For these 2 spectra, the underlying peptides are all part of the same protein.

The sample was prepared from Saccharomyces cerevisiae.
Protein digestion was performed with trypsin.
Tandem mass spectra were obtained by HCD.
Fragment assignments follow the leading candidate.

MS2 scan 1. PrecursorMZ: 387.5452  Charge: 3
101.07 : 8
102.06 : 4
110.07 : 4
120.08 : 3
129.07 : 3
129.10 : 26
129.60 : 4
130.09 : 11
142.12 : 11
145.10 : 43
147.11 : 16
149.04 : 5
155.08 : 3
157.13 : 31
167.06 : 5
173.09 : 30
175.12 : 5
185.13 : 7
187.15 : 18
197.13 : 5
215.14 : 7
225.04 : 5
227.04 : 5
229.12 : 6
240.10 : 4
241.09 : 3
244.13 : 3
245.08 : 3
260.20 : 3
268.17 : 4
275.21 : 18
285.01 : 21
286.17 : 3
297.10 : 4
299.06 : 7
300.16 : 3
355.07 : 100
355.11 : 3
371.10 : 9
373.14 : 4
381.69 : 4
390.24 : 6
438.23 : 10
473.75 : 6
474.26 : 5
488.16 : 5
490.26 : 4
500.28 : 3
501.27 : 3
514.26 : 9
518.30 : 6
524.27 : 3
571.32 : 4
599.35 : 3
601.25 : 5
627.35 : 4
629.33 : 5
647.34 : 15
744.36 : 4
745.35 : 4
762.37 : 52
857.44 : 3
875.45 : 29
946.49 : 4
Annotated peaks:
mz,ion
147.11,y1
275.21,y2
390.24,y3
518.30,y4
647.34,y5
762.37,y6
381.69,y6++
875.45,y7
438.23,y7++
946.49,y8
473.75,y8++
524.27,y9++
215.14,b2
129.10,y1-H2O
130.09,y1-NH3
129.60,y2-NH3++
500.28,y4-H2O
501.27,y4-NH3
629.33,y5-H2O
744.36,y6-H2O
745.35,y6-NH3
857.44,y7-H2O
197.13,b2-H2O
268.17,b3-H2O
187.15,a2
300.16,int(ALD)
373.14,int(DEQ)
488.16,int(DEQD)
101.07,Q immonium
102.06,E immonium
Putative peptide: ITALDEQDKK
Estimated probability: 99%

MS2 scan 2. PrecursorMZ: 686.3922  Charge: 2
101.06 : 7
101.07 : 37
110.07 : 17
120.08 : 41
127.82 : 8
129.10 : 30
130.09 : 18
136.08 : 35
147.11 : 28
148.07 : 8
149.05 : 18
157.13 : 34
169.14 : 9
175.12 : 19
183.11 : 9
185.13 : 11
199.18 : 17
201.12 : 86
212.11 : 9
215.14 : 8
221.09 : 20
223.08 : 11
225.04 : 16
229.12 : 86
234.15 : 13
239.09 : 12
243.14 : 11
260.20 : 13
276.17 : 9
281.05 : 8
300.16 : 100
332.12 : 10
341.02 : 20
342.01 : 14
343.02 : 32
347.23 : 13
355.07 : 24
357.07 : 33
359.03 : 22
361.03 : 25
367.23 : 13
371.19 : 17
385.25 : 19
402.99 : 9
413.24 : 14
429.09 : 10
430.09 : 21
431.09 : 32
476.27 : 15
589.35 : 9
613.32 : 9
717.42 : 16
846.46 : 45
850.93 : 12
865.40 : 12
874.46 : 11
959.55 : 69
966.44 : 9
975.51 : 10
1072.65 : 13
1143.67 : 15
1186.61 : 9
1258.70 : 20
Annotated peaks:
mz,ion
147.11,y1
234.15,y2
347.23,y3
476.27,y4
589.35,y5
717.42,y6
846.46,y7
959.55,y8
1143.67,y10
1258.70,y11
229.12,b2
300.16,b3
413.24,b4
129.10,y1-H2O
130.09,y1-NH3
201.12,a2
385.25,a4
157.13,int(AI-CO)
185.13,int(AI)
215.14,int(IE-CO)
243.14,int(IE)
371.19,int(IEQ)
101.07,Q immonium
Putative peptide: IDAIIEQLELSK
Estimated probability: 99%

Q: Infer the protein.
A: Presequence protease, mitochondrial (CYM1, P32898).

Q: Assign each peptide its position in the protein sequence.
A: IDAIIEQLELSK (400-411), ITALDEQDKK (501-510).

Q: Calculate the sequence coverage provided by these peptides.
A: 22 of the 989 residues, or 2%.